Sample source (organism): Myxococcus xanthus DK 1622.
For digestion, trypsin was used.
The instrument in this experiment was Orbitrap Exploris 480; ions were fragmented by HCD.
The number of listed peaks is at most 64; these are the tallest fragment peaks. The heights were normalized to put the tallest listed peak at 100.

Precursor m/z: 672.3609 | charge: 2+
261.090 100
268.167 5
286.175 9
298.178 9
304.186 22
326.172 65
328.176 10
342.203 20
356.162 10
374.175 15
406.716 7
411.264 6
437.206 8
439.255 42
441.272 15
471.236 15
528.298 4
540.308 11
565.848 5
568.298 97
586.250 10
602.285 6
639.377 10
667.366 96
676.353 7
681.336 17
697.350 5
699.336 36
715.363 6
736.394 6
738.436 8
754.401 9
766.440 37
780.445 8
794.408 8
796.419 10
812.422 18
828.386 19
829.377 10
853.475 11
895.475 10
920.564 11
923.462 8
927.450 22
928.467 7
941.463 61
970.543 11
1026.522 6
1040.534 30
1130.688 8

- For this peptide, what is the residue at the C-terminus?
  Valine (V).

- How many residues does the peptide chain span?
  Number of residues: 12.

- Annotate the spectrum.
  304.186 y3 +VSV
970.543 y9
261.090 b2 +EM
374.175 b3 +I
699.336 b6 +PEV
812.422 b7 +L
941.463 b8 +E
1040.534 b9 +V
286.175 y3-18
356.162 b3-18
681.336 b6-18
794.408 b7-18
923.462 b8-18
326.172 internal PEV
342.203 internal EVL
439.255 internal IPEV
441.272 internal VLEV
568.298 internal PEVLE
667.366 internal PEVLEV

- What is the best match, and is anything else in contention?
    EMIPEVLEVVSV	secure

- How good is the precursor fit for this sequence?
  The theoretical value, m/z 672.3600, yields a relative error of +1.4 ppm.